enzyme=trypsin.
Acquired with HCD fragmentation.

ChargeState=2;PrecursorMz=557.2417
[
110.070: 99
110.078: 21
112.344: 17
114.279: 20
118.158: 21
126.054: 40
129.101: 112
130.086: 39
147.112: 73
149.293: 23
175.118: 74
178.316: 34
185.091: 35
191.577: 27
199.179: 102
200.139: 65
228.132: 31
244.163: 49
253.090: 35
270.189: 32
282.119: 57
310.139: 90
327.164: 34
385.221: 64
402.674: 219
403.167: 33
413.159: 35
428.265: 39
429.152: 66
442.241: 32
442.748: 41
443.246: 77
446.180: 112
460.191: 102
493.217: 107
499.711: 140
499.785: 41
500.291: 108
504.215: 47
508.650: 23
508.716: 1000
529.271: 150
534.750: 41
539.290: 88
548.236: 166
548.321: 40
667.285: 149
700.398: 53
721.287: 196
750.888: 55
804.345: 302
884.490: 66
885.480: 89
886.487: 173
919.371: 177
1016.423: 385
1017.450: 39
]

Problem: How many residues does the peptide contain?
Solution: 8 residues.

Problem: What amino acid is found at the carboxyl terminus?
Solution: That is arginine (R).

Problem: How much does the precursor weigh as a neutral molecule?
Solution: Take the m/z, subtract 1.00728, multiply what remains by 2, and you get 1112.469 Da.

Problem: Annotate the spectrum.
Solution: y1 175.118 | y4 667.285 | y5 804.345 | y5++ 402.674 | y6 919.371 | y6++ 460.191 | y7 1016.423 | y7++ 508.716 | b3 310.139 | y7-H2O++ 499.711 | p-H2O++ 548.236 | int(DH) 253.090 | imm H 110.070

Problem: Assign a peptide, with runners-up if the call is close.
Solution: PPDHYTC[Nethylmaleimide]R [99%]

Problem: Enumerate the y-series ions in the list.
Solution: y1, y4, y5, y6 and y7.